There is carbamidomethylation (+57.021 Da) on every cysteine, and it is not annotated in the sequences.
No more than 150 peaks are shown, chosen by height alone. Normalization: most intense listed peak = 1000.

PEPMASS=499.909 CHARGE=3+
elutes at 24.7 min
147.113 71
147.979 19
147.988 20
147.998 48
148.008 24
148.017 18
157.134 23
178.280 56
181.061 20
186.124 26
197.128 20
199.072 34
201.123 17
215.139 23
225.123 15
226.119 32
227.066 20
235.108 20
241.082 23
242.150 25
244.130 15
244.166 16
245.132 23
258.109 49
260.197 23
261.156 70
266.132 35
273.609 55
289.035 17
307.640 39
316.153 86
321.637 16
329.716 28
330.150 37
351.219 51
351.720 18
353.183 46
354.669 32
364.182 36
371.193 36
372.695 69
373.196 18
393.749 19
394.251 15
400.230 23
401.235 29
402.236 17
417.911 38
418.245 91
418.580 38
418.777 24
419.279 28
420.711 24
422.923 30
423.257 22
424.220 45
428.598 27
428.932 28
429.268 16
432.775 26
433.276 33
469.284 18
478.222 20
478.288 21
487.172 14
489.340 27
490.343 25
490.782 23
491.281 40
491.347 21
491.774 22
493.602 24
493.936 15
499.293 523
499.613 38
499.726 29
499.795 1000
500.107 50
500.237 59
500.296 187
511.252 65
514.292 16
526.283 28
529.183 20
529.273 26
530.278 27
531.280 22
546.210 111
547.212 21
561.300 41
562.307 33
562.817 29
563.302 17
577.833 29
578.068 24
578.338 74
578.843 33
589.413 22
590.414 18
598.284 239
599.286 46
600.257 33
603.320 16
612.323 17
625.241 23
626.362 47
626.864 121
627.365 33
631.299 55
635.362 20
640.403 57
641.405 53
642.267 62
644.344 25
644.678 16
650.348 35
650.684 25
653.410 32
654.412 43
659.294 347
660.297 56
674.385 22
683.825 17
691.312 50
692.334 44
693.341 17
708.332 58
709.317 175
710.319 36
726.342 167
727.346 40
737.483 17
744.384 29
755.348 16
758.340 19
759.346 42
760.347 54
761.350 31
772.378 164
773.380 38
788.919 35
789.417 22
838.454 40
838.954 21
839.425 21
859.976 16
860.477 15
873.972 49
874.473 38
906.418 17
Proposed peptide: NCRDLLQSSYNK (0.99)
Mods: only the fixed ones
Monoisotopic mass: 1496.7042 Da
Matched intensity: 29%
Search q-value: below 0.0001
Residues whose order the peaks leave open: R3-D4
Peak assignments: 147.11 -> y1 +K; 261.16 -> y2 +N; 424.22 -> y3 +Y; 511.25 -> y4 +S; 598.28 -> y5 +S; 726.34 -> y6 +Q; 839.43 -> y7 +L; 612.32 -> y10^2 +RDL; 692.33 -> y11^2 +C; 546.21 -> b4; 273.61 -> b4^2; 659.29 -> b5 +L; 330.15 -> b5^2; 772.38 -> b6 +L; 244.13 -> y2-NH3; 708.33 -> y6-H2O; 709.32 -> y6-NH3; 354.67 -> y6-H2O^2; 603.32 -> y10-H2O^2; 683.83 -> y11-NH3^2; 529.18 -> b4-NH3; 642.27 -> b5-NH3; 321.64 -> b5-NH3^2; 755.35 -> b6-NH3; 631.30 -> a5; 744.38 -> a6; 547.21 -> b4 iso1; 599.29 -> y5 iso1; 660.30 -> b5 iso1; 710.32 -> y6-NH3 iso1; 727.35 -> y6 iso1; 773.38 -> b6 iso1

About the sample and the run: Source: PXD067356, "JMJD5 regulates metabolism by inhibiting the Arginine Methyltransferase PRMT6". Species in the dataset: Homo sapiens and Mus musculus. The digest was prepared with trypsin. Data were collected with HCD fragmentation on Orbitrap Fusion Lumos.